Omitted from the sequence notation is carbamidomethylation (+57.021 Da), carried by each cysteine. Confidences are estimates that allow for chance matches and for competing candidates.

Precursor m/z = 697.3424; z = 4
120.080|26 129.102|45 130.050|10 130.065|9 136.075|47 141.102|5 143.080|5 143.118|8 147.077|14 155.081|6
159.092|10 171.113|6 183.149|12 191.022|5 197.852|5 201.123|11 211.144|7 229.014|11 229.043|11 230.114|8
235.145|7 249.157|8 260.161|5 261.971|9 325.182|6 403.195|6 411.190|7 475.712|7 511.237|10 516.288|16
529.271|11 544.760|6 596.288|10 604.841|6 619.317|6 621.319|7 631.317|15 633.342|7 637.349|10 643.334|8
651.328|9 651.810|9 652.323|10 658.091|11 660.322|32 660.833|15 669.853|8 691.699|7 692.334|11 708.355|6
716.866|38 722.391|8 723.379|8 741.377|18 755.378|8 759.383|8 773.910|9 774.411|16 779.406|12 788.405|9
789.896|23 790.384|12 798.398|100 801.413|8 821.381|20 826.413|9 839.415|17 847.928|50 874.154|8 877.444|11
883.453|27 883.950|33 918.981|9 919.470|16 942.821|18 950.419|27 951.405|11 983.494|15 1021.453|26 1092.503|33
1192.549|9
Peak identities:
y_4: 516.288
y_5: 631.317
y_10 2+: 660.322
y_11 2+: 716.866
y_13 2+: 847.928
y_14 2+: 883.453
y_15 2+: 918.981
y_16 2+: 983.494
b_5: 529.271
b_6: 692.334
b_7: 821.381
b_7 2+: 411.190
b_8: 950.419
b_8 2+: 475.712
b_9: 1021.453
b_9 2+: 511.237
b_10: 1092.503
b_11 2+: 596.288
b_14 2+: 798.398
y_10-H2O 2+: 651.328
y_10-NH3 2+: 651.810
y_11-NH3 2+: 708.355
y_12-NH3 2+: 789.896
y_13-NH3 2+: 839.415
int. AA: 143.080
int. AV-CO: 143.118
int. AV: 171.113
Imm-F: 120.080
Imm-Y: 136.075
y_14 2+ isotope: 883.950
Match: KGQNTYEEAAVYIQRQFEDLNRN (prob. 0.99)
Elemental formula: C120H184N36O41
Calculated mass: 2785.3420 Da
Mass error: -0.5 ppm
Bonds covered: 12 of 22
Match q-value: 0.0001
Protein match: Guanine nucleotide-binding protein G(z) subunit alpha (GNAZ, P19086)
Observed mass: 2785.340 Da

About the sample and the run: Sample: Homo sapiens. Conditions of this sample: material: frontal cortex; clinical group: Alzheimer's disease. Proteins were proteolysed with Lys-N. Spectra were recorded on Orbitrap Eclipse using HCD fragmentation.